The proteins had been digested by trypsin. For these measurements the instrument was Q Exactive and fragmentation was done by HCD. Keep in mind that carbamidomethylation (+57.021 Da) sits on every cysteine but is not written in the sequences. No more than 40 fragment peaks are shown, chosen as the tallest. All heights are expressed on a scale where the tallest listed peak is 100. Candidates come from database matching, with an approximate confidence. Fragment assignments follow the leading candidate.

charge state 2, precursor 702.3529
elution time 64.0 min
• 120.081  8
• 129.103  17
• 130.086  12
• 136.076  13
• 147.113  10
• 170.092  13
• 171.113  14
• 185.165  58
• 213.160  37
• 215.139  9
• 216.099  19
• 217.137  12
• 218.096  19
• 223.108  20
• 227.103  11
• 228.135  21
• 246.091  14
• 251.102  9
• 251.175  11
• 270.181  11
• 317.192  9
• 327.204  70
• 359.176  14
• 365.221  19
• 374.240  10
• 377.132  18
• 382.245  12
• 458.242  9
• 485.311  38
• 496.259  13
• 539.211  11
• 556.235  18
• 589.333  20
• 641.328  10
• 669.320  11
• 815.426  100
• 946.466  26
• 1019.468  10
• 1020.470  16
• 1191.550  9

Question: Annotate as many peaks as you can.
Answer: 129.103 y1-H2O; 130.086 y1-NH3; 147.113 y1; 185.165 a2; 213.160 b2; 216.099 internal SQ; 218.096 internal NM-CO; 227.103 internal PE; 228.135 internal LN; 246.091 internal NM; 327.204 b3; 359.176 internal LNM; 374.240 y3; 377.132 internal NMM; 458.242 b4; 556.235 internal PESQN; 589.333 y5; 669.320 internal PESQNI; 815.426 y7; 946.466 y8; 1191.550 y10

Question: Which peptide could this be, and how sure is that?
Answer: VLNMMPESQNIK, 99%

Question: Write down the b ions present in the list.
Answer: b2, b3 and b4.

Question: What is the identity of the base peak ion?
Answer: m/z 815.426 = y7; the last 7 residues (PESQNIK), charge 1+.

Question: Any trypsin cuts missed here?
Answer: None present.